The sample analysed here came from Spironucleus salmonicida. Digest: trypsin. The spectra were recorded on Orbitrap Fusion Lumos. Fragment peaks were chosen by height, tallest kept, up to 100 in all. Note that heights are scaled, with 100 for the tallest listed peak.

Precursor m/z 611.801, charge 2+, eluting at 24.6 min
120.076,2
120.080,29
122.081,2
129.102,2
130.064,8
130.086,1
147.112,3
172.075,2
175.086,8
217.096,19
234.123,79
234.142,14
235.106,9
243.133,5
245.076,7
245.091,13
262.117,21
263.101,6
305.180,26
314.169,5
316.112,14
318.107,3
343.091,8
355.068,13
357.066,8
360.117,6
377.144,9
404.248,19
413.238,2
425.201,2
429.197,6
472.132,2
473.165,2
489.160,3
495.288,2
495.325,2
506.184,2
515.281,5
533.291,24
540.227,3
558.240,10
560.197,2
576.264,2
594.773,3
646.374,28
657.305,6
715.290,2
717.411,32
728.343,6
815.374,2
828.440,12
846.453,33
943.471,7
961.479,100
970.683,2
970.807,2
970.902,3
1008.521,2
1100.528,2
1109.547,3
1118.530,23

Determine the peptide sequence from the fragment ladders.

Neutral precursor mass: 1221.587 Da, from m/z 611.801 at charge 2+.

Reading from the C-terminal end, the y series starts at water plus a proton (19.018):
y1 147.112: +128.094 = K
y2 234.142: +87.030 = S
y3 305.180: +71.038 = A
y4 404.248: +99.068 = V
y5 533.291: +129.043 = E
y6 646.374: +113.083 = L/I
y7 717.411: +71.037 = A
y8 846.453: +129.042 = E
y9 961.479: +115.026 = D
Delta (MH+ - last y): 261.12 = a gap consistent with F + N

The b ladder begins at 1.007 (a proton) and is read from the N-terminus:
b2 262.117: +261.110 = a gap consistent with F + N
b3 377.144: +115.027 = D
b4 506.184: +129.040 = E

Putting the steps together: <gap 261.110>DEALEVASK. This is not a full sequence. Each L may be isoleucine.

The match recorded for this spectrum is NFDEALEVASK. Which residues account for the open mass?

Gap 261.110 -> NF (261.111)
Peptide mass: 1221.588 Da (calculated).

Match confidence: near certain
Fragment assignments: 147.112 y1 | 234.142 y2 | 305.180 y3 | 404.248 y4 | 533.291 y5 | 646.374 y6 | 717.411 y7 | 846.453 y8 | 961.479 y9 | 262.117 b2 | 377.144 b3 | 506.184 b4 | 129.102 y1-H2O | 130.086 y1-NH3 | 515.281 y5-H2O | 828.440 y8-H2O | 943.471 y9-H2O | 245.091 b2-NH3 | 360.117 b3-NH3 | 489.160 b4-NH3 | 560.197 b5-NH3 | 234.123 a2 | 235.106 int FD-CO | 243.133 int LE | 245.076 int DE | 263.101 int FD | 314.169 int EAL | 316.112 int DEA | 413.238 int ALEV | 429.197 int DEAL | 120.080 F immonium